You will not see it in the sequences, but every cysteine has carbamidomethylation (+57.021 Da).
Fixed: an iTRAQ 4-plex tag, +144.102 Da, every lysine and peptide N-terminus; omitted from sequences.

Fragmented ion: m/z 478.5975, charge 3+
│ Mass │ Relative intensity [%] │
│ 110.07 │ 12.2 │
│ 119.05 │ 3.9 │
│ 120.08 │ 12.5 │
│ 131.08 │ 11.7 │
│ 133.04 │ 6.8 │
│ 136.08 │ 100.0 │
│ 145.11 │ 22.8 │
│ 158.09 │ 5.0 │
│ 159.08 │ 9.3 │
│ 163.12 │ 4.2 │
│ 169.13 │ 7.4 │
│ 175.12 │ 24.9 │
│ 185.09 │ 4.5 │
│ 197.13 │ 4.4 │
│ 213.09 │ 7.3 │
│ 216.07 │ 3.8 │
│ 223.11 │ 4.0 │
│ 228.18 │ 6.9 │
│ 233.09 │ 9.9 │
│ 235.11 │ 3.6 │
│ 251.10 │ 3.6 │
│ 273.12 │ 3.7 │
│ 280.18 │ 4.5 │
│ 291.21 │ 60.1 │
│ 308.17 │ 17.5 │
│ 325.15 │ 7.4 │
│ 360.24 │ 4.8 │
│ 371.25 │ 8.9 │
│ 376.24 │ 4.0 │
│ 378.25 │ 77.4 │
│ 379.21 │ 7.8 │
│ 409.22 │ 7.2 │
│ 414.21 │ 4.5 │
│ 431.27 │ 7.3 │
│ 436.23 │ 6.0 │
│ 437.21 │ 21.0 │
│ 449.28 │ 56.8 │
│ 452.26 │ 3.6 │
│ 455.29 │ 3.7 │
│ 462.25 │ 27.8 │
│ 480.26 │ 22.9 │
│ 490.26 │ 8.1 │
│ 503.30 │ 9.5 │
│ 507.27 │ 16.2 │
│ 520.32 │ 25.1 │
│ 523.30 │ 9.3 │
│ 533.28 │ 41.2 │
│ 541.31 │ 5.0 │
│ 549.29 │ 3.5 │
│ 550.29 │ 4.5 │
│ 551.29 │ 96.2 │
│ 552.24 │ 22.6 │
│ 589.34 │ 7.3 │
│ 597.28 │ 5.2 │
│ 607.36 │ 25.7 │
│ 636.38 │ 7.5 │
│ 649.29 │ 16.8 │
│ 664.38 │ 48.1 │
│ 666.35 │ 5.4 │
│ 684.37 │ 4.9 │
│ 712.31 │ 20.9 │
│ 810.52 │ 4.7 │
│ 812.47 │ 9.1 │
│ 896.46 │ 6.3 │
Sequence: YATALYSAASK
ID confidence: 0.90
PTMs: only the fixed ones
Molecular formula: C60[13C]6H104N14[15N]2O19
Calculated monoisotopic mass: 1432.7806 Da
Explained intensity: 71%
Cleavages seen: 10 of 10
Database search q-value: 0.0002
Organism: Mus musculus
Stretches of unproven order: none
What each peak is: 136.08 -> Y immonium, 551.29 -> b4, 378.25 -> y2, 291.21 -> y1, 449.28 -> y3, 664.38 -> b5, 533.28 -> b4-H2O, 462.25 -> b3-H2O, 607.36 -> y5, 520.32 -> y4, 480.26 -> b3, 145.11 -> tag ion, 308.17 -> b1, 131.08 -> int SA-CO, 233.09 -> int YS-H2O, 503.30 -> y4-NH3, 159.08 -> int SA, 523.30 -> a4, 379.21 -> b2, 636.38 -> a5, 589.34 -> y5-H2O, 431.27 -> y3-H2O, 896.46 -> b7-H2O, 360.24 -> y2-H2O, 280.18 -> a1, 223.11 -> int YS-CO, 251.10 -> int YS, 452.26 -> a3

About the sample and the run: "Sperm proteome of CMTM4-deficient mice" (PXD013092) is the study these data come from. Sample organism: Mus musculus. Recorded for this sample: material: sperm; itraq mix: Cmtm4 knockout and wild type. Proteolysis: trypsin. Data acquired on Q Exactive.